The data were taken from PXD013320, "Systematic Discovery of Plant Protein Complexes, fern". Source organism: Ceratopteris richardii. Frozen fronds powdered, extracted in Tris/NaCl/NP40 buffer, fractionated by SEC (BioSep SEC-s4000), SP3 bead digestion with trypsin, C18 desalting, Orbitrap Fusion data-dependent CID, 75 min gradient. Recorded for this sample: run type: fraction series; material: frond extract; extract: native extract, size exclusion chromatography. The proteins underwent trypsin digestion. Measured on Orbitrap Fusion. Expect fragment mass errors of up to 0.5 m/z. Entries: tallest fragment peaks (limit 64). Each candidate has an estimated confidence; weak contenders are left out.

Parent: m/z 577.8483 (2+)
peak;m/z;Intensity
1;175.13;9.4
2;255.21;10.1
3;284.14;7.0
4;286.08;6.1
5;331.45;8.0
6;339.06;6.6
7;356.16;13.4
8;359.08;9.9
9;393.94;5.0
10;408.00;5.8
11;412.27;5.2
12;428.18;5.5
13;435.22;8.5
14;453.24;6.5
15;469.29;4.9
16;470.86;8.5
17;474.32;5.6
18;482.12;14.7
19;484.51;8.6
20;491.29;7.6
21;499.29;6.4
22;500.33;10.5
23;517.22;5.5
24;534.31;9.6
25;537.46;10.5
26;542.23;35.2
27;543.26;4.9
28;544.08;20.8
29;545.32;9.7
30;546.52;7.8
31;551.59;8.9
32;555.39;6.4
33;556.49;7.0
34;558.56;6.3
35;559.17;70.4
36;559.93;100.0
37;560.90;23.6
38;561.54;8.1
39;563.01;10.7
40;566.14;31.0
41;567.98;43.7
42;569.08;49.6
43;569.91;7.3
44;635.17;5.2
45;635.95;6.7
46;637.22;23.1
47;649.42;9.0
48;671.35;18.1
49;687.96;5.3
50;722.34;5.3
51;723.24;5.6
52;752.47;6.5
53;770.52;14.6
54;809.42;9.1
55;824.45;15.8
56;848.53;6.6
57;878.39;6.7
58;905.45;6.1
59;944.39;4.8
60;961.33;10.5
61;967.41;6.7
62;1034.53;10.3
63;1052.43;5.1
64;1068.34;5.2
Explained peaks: {"y1": 175.13, "b3": 286.08, "y4-H2O": 428.18, "y8++": 435.22, "y9++": 470.86, "b5": 484.51, "prec-H2O++": 569.08, "y6": 671.35, "y7-H2O": 752.47, "y7": 770.52, "b8": 824.45}
Candidate: TLAVVKPDGVR 99%
Monoisotopic mass: 1153.6819 Da; Explained intensity: 18%; Backbone bonds with an ion: 6 of 10; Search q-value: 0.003; Protein: Nucleoside diphosphate kinase-like domain-containing protein (KP509_02G099800, A0A8T2VH26); Residues: 37-47; Order taken from the database: T1-L2, K6-D8, G9-V10